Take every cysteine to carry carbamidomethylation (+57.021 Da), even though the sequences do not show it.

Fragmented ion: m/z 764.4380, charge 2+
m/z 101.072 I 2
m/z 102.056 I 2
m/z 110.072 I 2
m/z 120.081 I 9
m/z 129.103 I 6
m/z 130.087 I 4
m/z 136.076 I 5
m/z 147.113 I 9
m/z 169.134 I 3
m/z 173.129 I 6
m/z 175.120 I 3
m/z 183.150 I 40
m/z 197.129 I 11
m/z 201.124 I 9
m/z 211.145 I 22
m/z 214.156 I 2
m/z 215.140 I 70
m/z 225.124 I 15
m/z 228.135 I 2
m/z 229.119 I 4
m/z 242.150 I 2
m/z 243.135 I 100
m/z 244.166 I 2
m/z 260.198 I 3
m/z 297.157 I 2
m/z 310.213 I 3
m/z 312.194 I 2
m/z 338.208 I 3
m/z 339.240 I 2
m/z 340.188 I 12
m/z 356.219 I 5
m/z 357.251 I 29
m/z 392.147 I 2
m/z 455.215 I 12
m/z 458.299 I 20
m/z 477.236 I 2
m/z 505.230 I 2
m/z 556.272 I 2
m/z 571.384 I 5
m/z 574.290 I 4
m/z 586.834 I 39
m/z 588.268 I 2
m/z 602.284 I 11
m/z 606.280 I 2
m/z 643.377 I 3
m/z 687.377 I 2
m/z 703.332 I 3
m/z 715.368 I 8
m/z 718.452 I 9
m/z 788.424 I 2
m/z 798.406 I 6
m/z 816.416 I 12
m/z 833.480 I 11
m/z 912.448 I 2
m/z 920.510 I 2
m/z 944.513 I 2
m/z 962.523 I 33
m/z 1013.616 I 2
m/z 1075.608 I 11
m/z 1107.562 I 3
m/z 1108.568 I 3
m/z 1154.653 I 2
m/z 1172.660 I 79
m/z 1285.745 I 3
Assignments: a(1) at 102.056; immonium F at 120.081; y(1)-H2O at 129.103; y(1)-NH3 at 130.087; y(1) at 147.113; int IP-CO at 183.150; int IP at 211.145; a(2) at 215.140; b(2)-H2O at 225.124; b(2) at 243.135; y(2) at 260.198; int ITP at 312.194; b(3)-H2O at 338.208; y(3)-H2O at 339.240; int PIE at 340.188; b(3) at 356.219; y(3) at 357.251; int EDF at 392.147; int PIED at 455.215; y(4) at 458.299; int DFIT at 477.236; int IEDF at 505.230; y(5) at 571.384; y(10)²⁺ at 586.834; int PIEDF at 602.284; y(11)²⁺ at 643.377; int PIEDFI at 715.368; y(6) at 718.452; y(7) at 833.480; y(8)-H2O at 944.513; y(8) at 962.523; y(9) at 1075.608; y(10)-H2O at 1154.653; y(10) at 1172.660; y(11) at 1285.745
Best candidate: ELIPIEDFITPLK
Conf.: very strong, 99%
Elemental formula: C73H118N14O21 | Precursor mass error: +1.2 ppm | From protein: Large ribosomal subunit protein mL40 (MRPL40, Q9NQ50) | Location: 81-93

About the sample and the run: organism=Homo sapiens. Fragmented by HCD.